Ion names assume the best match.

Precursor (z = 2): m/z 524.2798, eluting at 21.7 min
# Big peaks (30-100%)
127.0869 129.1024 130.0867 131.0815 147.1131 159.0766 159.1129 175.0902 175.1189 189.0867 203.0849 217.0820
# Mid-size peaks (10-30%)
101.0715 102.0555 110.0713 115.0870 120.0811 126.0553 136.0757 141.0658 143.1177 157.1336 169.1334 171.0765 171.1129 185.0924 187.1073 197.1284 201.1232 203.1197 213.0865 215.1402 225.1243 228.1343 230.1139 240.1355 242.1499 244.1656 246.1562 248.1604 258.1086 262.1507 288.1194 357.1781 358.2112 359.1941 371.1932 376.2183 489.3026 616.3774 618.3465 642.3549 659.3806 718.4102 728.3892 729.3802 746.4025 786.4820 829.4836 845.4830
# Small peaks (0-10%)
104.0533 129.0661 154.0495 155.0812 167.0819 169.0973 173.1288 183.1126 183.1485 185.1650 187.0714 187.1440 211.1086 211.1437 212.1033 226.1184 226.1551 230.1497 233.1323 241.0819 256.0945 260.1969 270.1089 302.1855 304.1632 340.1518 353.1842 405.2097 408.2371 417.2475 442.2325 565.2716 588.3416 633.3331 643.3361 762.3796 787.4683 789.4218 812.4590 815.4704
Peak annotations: immonium Q at 101.0715; immonium E at 102.0555; immonium M at 104.0533; y1-18 at 129.1024; y1-17 at 130.0867; y1 at 147.1131; a2 at 175.0902; b2 at 203.0849; y2-18 at 230.1497; y2 at 248.1604; internal QEL-18 at 353.1842; internal VQE at 357.1781; y3-18 at 358.2112; y3-17 at 359.1941; internal QEL at 371.1932; y3 at 376.2183; y4 at 489.3026; y5 at 618.3465; y6-18 at 728.3892; y6-17 at 729.3802; y6 at 746.4025
Ranked matches:
#1 AMVQELQTK (very strong)
Modified residues: none
Elemental formula: C44H78N12O15S
Explained intensity: 32%
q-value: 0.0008
Protein match: Gfo/Idh/MocA-like oxidoreductase N-terminal domain-containing protein (PHATRDRAFT_49287, B7GA38)
Location: 1099-1107
Order not fixed by the main ion series: A1-M2

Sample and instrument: Material from Phaeodactylum tricornutum was analysed. The sample: strain: Pt1 CCMP2561; material: cells; time: 7 days. For digestion, trypsin was used. Instrument = Q Exactive HF; fragmentation = HCD.